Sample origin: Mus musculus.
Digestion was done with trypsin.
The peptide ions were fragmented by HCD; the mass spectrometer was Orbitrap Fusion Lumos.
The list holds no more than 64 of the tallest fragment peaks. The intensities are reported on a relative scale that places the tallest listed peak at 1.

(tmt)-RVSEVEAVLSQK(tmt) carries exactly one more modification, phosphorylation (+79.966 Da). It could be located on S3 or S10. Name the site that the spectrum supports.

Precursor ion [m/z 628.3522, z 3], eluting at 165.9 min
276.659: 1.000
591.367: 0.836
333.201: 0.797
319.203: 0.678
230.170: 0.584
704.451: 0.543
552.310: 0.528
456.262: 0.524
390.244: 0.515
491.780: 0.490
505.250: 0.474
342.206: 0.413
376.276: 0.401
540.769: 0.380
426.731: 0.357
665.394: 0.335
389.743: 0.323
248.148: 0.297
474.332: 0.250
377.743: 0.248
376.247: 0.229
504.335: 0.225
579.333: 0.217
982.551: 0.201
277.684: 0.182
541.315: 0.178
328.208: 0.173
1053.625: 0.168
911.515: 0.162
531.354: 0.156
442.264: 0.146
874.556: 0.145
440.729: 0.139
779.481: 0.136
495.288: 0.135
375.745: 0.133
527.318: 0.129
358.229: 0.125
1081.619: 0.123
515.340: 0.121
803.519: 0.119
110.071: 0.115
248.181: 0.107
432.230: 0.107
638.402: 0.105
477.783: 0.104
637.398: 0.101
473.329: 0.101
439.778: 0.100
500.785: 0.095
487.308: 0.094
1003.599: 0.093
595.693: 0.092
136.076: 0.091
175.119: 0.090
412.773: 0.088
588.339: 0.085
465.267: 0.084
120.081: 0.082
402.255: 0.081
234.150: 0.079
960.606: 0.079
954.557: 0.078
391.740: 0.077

site: S3 | peptide: (tmt)-RVS(ph)EVEAVLSQK(tmt). Ion evidence (b6^2 at 505.250, y3 at 591.367 and y4 at 704.451) fits S3, not S10.

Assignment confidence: 0.99
Assigned peaks: y3 591.367; intact tag 230.170; y4 704.451; b6-98^2 456.262; b7-98^2 491.780; b6^2 505.250; b4-98^2 342.206; y1 376.276; b7^2 540.769; y2 504.335; b7-98 982.551; b3-98^2 277.684; b8-98^2 541.315; b6-98 911.515; y6 874.556; b5^2 440.729; b8-98 1081.619; y5 803.519; y2-17 487.308; y7 1003.599; precursor-98^3 595.693; b5-98^2 391.740